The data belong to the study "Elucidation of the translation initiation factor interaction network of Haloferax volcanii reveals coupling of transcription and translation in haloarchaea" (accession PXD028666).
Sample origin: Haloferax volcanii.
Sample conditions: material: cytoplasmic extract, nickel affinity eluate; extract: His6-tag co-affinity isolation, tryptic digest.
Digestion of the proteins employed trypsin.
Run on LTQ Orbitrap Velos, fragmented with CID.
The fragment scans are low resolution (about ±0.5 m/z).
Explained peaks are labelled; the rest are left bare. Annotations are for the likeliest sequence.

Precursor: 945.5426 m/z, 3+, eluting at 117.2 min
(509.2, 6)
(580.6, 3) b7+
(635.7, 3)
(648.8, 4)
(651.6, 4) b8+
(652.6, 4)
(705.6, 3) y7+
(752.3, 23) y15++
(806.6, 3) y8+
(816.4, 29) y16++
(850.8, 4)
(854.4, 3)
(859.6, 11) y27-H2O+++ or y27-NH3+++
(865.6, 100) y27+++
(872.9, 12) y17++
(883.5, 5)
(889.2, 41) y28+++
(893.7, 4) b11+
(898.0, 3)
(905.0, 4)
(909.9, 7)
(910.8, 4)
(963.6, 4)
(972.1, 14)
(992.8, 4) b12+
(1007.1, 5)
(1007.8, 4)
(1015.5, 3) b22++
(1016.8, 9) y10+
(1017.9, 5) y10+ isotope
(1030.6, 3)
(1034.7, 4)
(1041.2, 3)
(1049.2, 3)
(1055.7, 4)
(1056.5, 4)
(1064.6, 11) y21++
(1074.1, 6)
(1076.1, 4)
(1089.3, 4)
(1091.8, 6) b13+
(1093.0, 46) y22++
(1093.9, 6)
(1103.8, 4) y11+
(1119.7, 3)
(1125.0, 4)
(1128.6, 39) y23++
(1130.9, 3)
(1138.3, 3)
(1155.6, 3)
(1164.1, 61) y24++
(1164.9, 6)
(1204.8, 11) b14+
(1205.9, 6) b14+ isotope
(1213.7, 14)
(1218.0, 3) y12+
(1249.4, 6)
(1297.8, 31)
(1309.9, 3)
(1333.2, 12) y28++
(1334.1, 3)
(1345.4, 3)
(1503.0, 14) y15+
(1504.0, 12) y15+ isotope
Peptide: AVAPAVAAGNAVVLKPSTNSPITGGLLFAK
Reliability: 99%
Formula: C129H216N34O37
Calculated mass: 2833.6066 Da
Share of listed intensity explained: 71%
Backbone bonds with an ion: 16 of 29
Order not shown by the fragments: A1-V2, P4-V6, N10-A11, P16-T18, P21-I22, G24-K30